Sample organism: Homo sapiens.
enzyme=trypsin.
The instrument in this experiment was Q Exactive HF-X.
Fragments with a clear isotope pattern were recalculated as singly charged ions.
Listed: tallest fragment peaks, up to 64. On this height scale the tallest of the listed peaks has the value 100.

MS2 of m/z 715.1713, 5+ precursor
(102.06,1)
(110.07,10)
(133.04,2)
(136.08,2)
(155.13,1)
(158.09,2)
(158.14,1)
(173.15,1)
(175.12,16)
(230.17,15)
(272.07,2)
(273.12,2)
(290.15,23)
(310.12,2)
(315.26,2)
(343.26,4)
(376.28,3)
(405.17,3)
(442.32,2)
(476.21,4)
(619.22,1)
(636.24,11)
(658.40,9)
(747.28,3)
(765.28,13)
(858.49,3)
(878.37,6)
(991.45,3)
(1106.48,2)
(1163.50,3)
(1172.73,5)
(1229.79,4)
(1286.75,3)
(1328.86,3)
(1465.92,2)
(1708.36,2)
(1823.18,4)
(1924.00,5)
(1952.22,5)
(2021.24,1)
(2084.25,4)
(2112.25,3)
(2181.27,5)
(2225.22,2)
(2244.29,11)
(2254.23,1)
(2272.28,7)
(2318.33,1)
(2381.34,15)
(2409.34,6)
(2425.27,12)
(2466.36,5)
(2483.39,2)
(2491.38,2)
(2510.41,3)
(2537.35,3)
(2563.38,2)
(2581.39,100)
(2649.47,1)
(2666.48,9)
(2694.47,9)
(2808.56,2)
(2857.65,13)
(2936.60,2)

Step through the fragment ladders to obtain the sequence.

The precursor's neutral mass is 3570.820 Da, given m/z 715.1713 and charge 5+.

Stepping through the y ions from the C-terminus, beginning from water plus a proton (19.018):
y1 175.12: +156.10 = R
y2 290.15: +115.03 = D
y3 405.17: +115.02 = D
y4 476.21: +71.04 = A
y5 636.24: +160.03 = C(+57.02)
y6 765.28: +129.04 = E
y7 878.37: +113.09 = L/I
y8 991.45: +113.08 = L/I
y9 1106.48: +115.03 = D
y10 1163.50: +57.02 = G
MH+ - last y ion: 2408.33 = an open gap

b series, read from the N-terminus, beginning at a proton (1.007):
b1 343.26: +342.25 = L/I with the terminal +229.16
b2 442.32: +99.06 = V
b4 658.40: +216.08 = a gap, perhaps D + T, or E + S
b? 1229.79: +571.39 = an open gap
b? 1328.86: +99.07 = V
b? 1465.92: +137.06 = H
b? 1823.18: +357.26 = K(+229.16)
b? 1952.22: +129.04 = E
b? 2112.25: +160.03 = C(+57.02)
b? 2272.28: +160.03 = C(+57.02)
b? 2409.34: +137.06 = H
b? 2466.36: +57.02 = G
b? 2581.39: +115.03 = D
b? 2694.47: +113.08 = L/I
b? 2936.60: +242.13 = a gap, perhaps E + L/I

Reading, N- to C-terminus: [TMT6plex]-LV<216.08><571.39>VHK[TMT6plex]EC[Carbamidomethyl]C[Carbamidomethyl]HGDLLEC[Carbamidomethyl]ADDR (unresolved stretches are given as masses). L is written for L/I.

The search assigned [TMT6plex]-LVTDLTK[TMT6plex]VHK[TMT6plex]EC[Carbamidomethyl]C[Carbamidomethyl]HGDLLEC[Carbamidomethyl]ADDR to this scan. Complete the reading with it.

- TD: calculated 216.075, observed 216.08
- LTK[TMT6plex]: calculated 571.390, observed 571.39
The whole peptide comes to 3570.820 Da, against 3570.820 measured.

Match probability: 0.99
Interpreted peaks: 2581.39 b(16); 290.15 y(2); 175.12 y(1); 2381.34 a(14); 230.17 tag ion; 765.28 y(6); 2244.29 a(13); 636.24 y(5); 110.07 imm. H; 2694.47 b(17); 658.40 b(4); 2666.48 a(17); 2272.28 b(13); 878.37 y(7); 2409.34 b(14); 2466.36 b(15); 1952.22 b(11); 1229.79 b(7); 476.21 y(4); 1823.18 b(10); 2084.25 a(12); 343.26 b(1); 1328.86 b(8); 991.45 y(8); 405.17 y(3); 1163.50 y(10); 2112.25 b(12); 747.28 y(6)-H2O; 133.04 imm. C(cam); 2563.38 b(16)-H2O; 442.32 b(2); 2936.60 b(19); 310.12 y(5)-NH3(2+); 273.12 y(2)-NH3; 158.09 y(1)-NH3; 1465.92 b(9); 315.26 a(1); 1106.48 y(9); 102.06 imm. E; 619.22 y(5)-NH3